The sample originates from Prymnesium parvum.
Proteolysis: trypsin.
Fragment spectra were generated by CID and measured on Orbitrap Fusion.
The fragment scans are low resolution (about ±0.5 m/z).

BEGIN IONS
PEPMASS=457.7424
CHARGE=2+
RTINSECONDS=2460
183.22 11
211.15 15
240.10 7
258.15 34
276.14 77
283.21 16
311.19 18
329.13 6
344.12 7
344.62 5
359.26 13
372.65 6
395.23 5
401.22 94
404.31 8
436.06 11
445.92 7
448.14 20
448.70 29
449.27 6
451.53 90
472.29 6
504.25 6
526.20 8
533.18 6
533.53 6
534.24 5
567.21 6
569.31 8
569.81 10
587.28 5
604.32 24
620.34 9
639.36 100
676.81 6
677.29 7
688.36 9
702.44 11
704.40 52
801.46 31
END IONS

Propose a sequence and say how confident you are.
LPAELDEK (highly likely)

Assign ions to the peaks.
276.14 is y2; 504.25 is y4; 704.40 is y6; 801.46 is y7; 401.22 is y7^2; 211.15 is b2; 639.36 is b6; 258.15 is y2-H2O; 183.22 is a2; 448.70 is precursor-H2O^2

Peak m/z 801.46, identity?
m/z 801.46 is labelled y7, which refers to the last 7 residues (PAELDEK), charge 1+.

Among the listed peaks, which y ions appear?
y2, y4, y6 and y7.

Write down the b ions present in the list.
b2 and b6.